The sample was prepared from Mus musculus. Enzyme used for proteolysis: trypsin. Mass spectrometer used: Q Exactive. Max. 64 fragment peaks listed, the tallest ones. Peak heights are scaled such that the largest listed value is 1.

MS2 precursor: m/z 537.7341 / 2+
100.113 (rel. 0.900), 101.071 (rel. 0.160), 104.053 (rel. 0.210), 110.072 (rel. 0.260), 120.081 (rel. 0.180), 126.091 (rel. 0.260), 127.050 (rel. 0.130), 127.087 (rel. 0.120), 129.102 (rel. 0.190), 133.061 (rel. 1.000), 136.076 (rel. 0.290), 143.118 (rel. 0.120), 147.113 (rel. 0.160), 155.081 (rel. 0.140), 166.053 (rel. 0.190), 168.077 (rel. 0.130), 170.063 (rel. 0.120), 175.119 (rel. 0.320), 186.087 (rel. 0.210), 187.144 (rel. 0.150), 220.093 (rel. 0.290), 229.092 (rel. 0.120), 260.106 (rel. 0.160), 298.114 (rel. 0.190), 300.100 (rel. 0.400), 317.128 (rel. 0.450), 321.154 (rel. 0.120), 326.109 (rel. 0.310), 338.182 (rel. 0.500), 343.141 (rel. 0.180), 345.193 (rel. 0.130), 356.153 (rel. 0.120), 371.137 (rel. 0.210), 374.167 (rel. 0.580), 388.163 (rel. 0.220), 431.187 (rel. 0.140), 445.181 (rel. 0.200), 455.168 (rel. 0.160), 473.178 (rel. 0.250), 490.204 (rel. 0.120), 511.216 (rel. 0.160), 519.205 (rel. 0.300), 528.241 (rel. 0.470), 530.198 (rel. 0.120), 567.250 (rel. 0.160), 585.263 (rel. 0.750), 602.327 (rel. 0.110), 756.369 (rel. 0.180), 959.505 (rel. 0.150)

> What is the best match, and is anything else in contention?
GGGGNFGPGPGSN - 99%

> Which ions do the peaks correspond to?
120.081 imm(F) | 133.061 y_1 | 220.093 y_2 | 229.092 b_4 | 326.109 b_5-NH3 | 356.153 y_4-H2O | 374.167 y_4 | 431.187 y_5 | 473.178 b_6-NH3 | 490.204 b_6 | 511.216 y_6-NH3 | 528.241 y_6 | 530.198 b_7-NH3 | 567.250 y_7-H2O | 585.263 y_7

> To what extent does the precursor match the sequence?
m/z (calc) = 537.7336; error = +0.9 ppm.

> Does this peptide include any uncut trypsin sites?
No, none.